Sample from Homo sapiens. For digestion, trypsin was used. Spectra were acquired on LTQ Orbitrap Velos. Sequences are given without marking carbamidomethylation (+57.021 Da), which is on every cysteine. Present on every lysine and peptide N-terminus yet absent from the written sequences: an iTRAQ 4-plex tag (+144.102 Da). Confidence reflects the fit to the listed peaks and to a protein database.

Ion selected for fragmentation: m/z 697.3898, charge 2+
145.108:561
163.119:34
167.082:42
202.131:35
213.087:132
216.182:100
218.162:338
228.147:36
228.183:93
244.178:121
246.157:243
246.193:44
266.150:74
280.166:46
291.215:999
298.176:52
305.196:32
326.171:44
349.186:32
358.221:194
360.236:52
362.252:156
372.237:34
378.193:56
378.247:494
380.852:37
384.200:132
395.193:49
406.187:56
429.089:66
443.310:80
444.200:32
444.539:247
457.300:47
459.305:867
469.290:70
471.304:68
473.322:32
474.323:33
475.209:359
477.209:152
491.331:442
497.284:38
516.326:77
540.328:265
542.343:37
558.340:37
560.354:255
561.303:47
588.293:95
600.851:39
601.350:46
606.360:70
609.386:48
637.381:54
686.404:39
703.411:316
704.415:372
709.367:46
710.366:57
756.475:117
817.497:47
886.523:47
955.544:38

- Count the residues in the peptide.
  Number of residues: 10.

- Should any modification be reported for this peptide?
  Yes. On the peptide: phosphorylation on S4.

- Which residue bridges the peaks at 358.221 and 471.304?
  A gap of 113.083 fits leucine or isoleucine (L/I), residue mass 113.084.

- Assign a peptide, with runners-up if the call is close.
  VNLS[+79.9663]PVTPAK, 0.99

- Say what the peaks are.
  145.11 = cleaved tag, 216.18 = a1+, 244.18 = b1+, 280.17 = internal PVT-H2O, 291.22 = y1+, 298.18 = internal PVT, 358.22 = b2+, 362.25 = y2+, 443.31 = a3+, 459.31 = y3+, 471.30 = b3+, 477.21 = internal LS[+79.9663]PV, 540.33 = b4-H3PO4+, 542.34 = y4-H2O+, 560.35 = y4+, 637.38 = b5-H3PO4+, 756.48 = y6+

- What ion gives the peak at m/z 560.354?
  The peak at m/z 560.354 is assigned to y4+, which represents the last 4 residues (TPAK), charge 1+.